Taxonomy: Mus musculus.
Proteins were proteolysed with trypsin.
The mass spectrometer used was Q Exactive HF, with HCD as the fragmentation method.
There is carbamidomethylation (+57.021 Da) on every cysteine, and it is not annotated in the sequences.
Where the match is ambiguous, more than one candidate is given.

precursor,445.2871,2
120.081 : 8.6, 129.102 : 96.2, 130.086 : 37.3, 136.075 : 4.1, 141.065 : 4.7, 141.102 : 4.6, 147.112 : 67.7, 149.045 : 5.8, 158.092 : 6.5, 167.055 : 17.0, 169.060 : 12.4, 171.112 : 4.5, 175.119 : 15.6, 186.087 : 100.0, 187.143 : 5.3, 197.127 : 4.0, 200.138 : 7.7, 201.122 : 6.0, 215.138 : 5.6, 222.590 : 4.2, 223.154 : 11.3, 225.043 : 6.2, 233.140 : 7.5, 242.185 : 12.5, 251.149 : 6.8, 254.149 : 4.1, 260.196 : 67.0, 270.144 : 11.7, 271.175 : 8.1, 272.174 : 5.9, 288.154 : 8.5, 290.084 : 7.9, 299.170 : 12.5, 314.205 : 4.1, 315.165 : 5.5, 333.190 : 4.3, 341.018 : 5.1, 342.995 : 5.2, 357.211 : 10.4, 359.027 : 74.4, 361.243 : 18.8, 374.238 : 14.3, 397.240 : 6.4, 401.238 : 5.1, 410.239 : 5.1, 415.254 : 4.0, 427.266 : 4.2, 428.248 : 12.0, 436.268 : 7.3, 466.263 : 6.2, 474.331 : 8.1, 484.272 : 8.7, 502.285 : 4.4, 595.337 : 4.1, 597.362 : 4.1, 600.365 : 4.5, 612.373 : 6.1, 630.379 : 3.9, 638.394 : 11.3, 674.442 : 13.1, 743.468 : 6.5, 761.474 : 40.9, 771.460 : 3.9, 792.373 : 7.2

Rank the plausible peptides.
1) KSSLLTLK - secure, 99%

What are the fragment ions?
147.112: y1 | 260.196: y2 | 361.243: y3 | 474.331: y4 | 674.442: y6 | 761.474: y7 | 630.379: b6 | 743.468: b7 | 129.102: y1-H2O | 130.086: y1-NH3 | 242.185: y2-H2O | 612.373: b6-H2O | 270.144: int. SSL-H2O | 288.154: int. SSL | 314.205: int. SLL | 401.238: int. SSLL | 415.254: int. SLLT

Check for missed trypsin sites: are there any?
1 missed: after K1.

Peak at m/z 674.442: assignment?
m/z 674.442 is labelled y6, which refers to the last 6 residues (SLLTLK), charge 1+.

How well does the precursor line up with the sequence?
From the calculated m/z, 445.2895, an error of -5.4 ppm follows.